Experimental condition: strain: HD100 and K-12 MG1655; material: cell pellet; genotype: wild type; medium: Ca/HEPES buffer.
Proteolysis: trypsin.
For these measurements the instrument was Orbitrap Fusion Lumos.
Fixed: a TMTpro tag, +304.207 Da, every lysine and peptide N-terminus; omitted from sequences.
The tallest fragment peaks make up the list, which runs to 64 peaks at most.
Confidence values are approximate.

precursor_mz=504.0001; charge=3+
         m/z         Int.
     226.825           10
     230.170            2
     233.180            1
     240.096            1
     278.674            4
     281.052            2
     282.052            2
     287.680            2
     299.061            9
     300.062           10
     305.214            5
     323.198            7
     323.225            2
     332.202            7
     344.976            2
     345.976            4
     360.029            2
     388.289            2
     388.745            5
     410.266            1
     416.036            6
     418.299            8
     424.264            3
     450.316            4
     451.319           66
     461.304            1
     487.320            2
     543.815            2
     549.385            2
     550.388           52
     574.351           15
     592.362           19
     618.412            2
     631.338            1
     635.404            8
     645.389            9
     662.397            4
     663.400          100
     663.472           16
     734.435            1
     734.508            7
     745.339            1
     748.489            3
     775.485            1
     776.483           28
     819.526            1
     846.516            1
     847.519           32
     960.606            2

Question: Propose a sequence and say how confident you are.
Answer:
  LSSAIALVK (confidence 0.99)

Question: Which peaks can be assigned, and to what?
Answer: 451.319 -> y1 | 550.388 -> y2 | 663.472 -> y3 | 734.508 -> y4 | 418.299 -> b1 | 592.362 -> b3 | 663.400 -> b4 | 776.483 -> b5 | 847.519 -> b6 | 960.606 -> b7 | 487.320 -> b2-18 | 574.351 -> b3-18 | 645.389 -> b4-18 | 635.404 -> a4 | 748.489 -> a5 | 819.526 -> a6 | 305.214 -> intact tag

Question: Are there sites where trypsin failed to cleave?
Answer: None were missed.